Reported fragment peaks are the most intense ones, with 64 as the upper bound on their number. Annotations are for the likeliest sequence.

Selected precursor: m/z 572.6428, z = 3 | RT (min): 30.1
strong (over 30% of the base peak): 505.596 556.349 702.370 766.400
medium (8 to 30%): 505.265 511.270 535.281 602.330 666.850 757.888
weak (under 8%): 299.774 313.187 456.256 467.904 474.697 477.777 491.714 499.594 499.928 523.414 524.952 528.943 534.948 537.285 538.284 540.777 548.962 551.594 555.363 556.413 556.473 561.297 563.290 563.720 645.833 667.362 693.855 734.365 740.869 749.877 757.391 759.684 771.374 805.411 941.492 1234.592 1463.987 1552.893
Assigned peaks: 805.411 -> y8, 538.284 -> y10^2, 602.330 -> y11^2, 666.850 -> y12^2, 702.370 -> y13^2, 766.400 -> y14^2, 511.270 -> y14^3, 548.962 -> y15^3, 313.187 -> b3, 456.256 -> b8^2, 693.855 -> y13-NH3^2, 757.391 -> y14-H2O^2, 757.888 -> y14-NH3^2
Match: AIQAEKNRAGSSRQSI
How sure: fairly high, 90%
Modifications: none
Molecular formula: C69H122N26O25
Share of listed intensity explained: 38%
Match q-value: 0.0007
Protein: Histone H1.0 (H1-0, P07305)
Location: 35-50
Taxon: Homo sapiens
Precursor neutral mass: 1714.907 Da
Order not fixed by the main ion series: N7-R8, A9-I16

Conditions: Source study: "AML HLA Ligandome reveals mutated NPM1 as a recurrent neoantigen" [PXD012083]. The biological source of the sample is Homo sapiens. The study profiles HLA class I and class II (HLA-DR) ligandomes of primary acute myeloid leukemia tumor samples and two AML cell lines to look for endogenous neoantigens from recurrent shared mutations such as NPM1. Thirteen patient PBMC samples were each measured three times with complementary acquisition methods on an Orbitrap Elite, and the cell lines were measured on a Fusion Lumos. Conditions of this sample: material: peripheral blood mononuclear cells; clinical group: acute myeloid leukemia; extract: HLA-bound peptides (immunoprecipitation). These are peptides measured without any protease digest. Fragmentation type: CID.